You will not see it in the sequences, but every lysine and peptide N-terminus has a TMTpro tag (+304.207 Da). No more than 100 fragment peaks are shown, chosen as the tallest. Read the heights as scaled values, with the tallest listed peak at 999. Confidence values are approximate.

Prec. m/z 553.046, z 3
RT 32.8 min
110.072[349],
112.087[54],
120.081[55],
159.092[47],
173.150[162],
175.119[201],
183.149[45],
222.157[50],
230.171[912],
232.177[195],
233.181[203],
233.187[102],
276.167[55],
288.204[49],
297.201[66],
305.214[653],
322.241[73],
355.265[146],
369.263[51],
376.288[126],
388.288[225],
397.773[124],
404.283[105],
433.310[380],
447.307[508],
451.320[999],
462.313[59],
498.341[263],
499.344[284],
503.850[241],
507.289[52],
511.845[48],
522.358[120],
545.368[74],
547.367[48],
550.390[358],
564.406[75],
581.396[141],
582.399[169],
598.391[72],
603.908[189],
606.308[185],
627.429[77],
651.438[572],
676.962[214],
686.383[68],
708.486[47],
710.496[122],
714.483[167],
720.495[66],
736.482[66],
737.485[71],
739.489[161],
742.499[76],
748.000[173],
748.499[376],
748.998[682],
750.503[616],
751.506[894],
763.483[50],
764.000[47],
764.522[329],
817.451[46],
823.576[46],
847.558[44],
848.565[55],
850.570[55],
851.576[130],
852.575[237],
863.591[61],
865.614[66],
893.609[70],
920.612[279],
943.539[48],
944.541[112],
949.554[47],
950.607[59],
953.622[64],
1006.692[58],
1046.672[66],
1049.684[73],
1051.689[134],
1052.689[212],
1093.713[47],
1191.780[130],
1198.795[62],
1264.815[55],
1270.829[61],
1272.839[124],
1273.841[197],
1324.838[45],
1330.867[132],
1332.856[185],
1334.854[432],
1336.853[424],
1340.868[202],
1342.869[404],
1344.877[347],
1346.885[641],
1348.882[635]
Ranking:
#1 KGVITVK - 0.99
Modifications: only the fixed ones
Elemental formula: C58[13C]21H140N12[15N]6O18
Calculated mass: 1656.1120 Da
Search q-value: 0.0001
Protein's organism: Mus musculus
Neutral mass: 1656.116 Da
Explained peaks:
| m/z | ion |
|---|---|
| 305.214 | intact tag |
| 369.263 | b1 2+ |
| 397.773 | b2 2+ |
| 433.310 | y1-H2O |
| 447.307 | b3 2+ |
| 451.320 | y1 |
| 503.850 | b4 2+ |
| 545.368 | b5-H2O 2+ |
| 547.367 | parent-NH3 3+ |
| 550.390 | y2 |
| 603.908 | b6 2+ |
| 651.438 | y3 |
| 764.522 | y4 |
| 863.591 | y5 |
| 865.614 | a3 |
| 893.609 | b3 |
| 920.612 | y6 |
| 1006.692 | b4 |

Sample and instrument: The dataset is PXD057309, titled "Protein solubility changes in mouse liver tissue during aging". organism=Mus musculus. The study examines how protein solubility changes in mouse liver with age, profiling soluble and insoluble (insolubilome) protein fractions. Liver tissue fractions from mice of different ages were TMT 18-plex labelled, pooled and fractionated, so each run holds all conditions. Sample conditions: run type: fraction series; material: liver; fraction: 15. Digestion enzyme: trypsin. For these measurements the instrument was Orbitrap Exploris 480 and fragmentation was done by HCD.